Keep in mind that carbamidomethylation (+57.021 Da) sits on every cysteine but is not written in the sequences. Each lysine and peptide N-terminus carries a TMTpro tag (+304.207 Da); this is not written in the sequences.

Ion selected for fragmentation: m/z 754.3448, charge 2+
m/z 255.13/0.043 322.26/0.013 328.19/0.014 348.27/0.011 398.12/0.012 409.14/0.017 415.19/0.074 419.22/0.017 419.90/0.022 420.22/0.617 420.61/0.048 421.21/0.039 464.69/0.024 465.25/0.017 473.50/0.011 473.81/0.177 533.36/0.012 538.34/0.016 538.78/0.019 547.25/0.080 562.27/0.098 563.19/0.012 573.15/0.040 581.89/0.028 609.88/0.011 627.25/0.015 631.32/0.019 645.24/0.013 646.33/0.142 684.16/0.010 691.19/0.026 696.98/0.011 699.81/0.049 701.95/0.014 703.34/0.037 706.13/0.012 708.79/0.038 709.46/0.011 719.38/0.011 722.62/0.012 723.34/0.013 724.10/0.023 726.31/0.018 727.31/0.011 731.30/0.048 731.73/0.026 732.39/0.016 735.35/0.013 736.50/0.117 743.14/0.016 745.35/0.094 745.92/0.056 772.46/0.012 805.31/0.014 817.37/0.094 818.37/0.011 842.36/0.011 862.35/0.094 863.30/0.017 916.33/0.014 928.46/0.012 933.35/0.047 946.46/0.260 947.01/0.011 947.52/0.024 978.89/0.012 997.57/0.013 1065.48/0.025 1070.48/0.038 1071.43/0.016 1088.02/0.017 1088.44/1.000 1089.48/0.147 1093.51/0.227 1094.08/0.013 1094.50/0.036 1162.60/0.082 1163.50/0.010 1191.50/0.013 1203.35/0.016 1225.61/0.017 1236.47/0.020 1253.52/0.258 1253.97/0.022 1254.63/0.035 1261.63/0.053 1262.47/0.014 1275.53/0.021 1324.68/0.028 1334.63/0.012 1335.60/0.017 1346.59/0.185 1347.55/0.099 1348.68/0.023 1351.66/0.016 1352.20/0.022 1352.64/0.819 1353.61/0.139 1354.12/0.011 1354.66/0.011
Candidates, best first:
#1 DPEGNEFCVH [near certain]
PTMs: only the fixed ones; Calculated monoisotopic mass: 1506.6734 Da; Error: +1.1 ppm; Intensity explained: 67%; Cleavages seen: 8 of 9; Protein: Glyoxalase-like domain-containing protein (KY5_4735c, A0A291QE69); Species: Streptomyces formicae; Order not fixed by the main ion series: P2-E3
Matched peaks: 255.13: y2, 415.19: y3, 420.22: b1, 562.27: y4, 563.19: y4+i, 646.33: b3, 691.19: y5, 703.34: b4, 745.35: prec-H2O²⁺, 817.37: b5, 818.37: b5+i, 862.35: y7, 863.30: y7+i, 946.46: b6, 1065.48: a7, 1070.48: y9-H2O, 1088.44: y9, 1089.48: y9+i, 1093.51: b7, 1236.47: b8-NH3, 1253.52: b8, 1324.68: a9, 1352.64: b9, 1353.61: b9+i

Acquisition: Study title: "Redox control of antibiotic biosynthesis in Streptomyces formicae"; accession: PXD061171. Organism: Streptomyces formicae. Conditions of this sample: material: whole-cell biomass; medium: SFM agar; time: 5 days growth. The digest was prepared with trypsin. Fragment spectra were generated by CID and measured on Orbitrap Eclipse. MS2 resolution: low (0.5 m/z tolerance).